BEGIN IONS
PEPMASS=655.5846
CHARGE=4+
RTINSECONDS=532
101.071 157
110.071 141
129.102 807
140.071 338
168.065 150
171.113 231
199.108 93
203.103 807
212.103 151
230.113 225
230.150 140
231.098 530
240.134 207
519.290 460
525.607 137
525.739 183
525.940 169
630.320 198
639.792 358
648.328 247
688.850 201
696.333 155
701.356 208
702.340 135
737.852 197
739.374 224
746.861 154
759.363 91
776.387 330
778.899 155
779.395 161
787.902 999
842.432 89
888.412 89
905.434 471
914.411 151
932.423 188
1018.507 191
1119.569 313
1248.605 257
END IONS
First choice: TETQEKNTLPTKETIEQEKRSE
Probability correct: 99%
Modifications: none | Molecular formula: C108H183N31O44 | Precursor mass error: +2.2 ppm | Protein's organism: Homo sapiens | Observed mass: 2618.309 Da | Order taken from the database: T1-E2, T3-T8, K19-E22
Peak annotations: 519.290 is y4 | 648.328 is y5 | 776.387 is y6 | 905.434 is y7 | 1018.507 is y8 | 1119.569 is y9 | 1248.605 is y10 | 688.850 is y11^2 | 739.374 is y12^2 | 787.902 is y13^2 | 525.607 is y13^3 | 231.098 is b2 | 932.423 is b8 | 630.320 is y5-H2O | 759.363 is y6-NH3 | 888.412 is y7-NH3 | 778.899 is y13-H2O^2 | 779.395 is y13-NH3^2 | 914.411 is b8-H2O | 203.103 is a2 | 171.113 is int PT-CO | 199.108 is int PT | 212.103 is int TQ-H2O | 230.113 is int TQ | 230.150 is int TK | 101.071 is immonium Q | 525.940 is y13^3 iso1

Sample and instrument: Sample species: Homo sapiens. Sample conditions: strain: HCT116; material: cultured cells; extract: cytoplasmic fraction; treatment: untreated; method: shotgun LC-MS/MS, Q Exactive. Ions fragmented via HCD.